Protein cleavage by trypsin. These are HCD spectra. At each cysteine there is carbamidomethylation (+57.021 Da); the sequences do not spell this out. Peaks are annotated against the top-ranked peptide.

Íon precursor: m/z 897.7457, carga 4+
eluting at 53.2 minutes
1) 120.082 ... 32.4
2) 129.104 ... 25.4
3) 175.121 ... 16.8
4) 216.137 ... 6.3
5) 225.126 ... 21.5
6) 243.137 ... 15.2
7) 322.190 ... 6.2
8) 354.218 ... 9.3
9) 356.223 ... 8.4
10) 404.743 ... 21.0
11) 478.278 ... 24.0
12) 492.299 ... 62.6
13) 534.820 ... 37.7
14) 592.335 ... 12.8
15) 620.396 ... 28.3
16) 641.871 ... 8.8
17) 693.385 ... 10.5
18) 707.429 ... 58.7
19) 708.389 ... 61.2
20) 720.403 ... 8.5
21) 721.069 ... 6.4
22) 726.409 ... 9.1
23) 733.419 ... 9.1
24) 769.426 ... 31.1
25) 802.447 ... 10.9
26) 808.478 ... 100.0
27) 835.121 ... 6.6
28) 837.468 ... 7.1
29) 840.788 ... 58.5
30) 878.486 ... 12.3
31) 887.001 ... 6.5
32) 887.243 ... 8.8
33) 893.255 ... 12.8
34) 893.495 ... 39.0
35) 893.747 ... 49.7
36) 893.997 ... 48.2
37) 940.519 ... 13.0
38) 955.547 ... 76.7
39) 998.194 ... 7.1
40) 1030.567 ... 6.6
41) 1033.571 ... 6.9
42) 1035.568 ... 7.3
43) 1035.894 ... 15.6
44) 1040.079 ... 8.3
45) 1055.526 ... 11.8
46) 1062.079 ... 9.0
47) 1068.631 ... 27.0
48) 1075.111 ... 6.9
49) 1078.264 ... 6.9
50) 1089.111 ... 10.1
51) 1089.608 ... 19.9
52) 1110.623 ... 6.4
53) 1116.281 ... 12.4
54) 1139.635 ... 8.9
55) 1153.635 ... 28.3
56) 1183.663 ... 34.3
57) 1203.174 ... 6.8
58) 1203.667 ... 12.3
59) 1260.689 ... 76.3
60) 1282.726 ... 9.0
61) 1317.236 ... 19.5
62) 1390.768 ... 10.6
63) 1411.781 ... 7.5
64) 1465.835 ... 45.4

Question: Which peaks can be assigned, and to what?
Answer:
175.121: y1
322.190: y2
492.299: y4
620.396: y5
707.429: y6
354.218: y6^2
808.478: y7
404.743: y7^2
955.547: y8
478.278: y8^2
1068.631: y9
534.820: y9^2
1183.663: y10
592.335: y10^2
1282.726: y11
641.871: y11^2
1411.781: y12
1062.079: y19^2
708.389: y19^3
1035.568: y27^3
1078.264: y28^3
243.137: b2
356.223: b3
1465.835: b12
733.419: b12^2
940.519: b16^2
693.385: b18^3
1089.111: b19^2
726.409: b19^3
1153.635: b20^2
769.426: b20^3
1203.174: b21^2
802.447: b21^3
1260.689: b22^2
840.788: b22^3
1317.236: b23^2
878.486: b23^3
1390.768: b24^2
1089.608: b29^3
225.126: b2-H2O
1030.567: b18-H2O^2
893.255: prec-H2O^4
893.495: prec-NH3^4
216.137: int(SK)
120.082: imm(F)
893.747: prec-NH3^4 iso1
893.997: prec-NH3^4 iso2
1035.894: y27^3 iso1
1203.667: b21^2 iso1

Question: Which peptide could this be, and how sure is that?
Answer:
- [Acetyl]-SILKIHAREIFDSRGNPTVEVDLFTSKGLFR, 0.99

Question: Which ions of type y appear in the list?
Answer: y1, y2, y4, y5, y6, y7, y8, y9, y10, y11, y12, y19, y27 and y28.

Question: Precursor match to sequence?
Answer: theoretical_mz=897.7388; error=+7.7 ppm.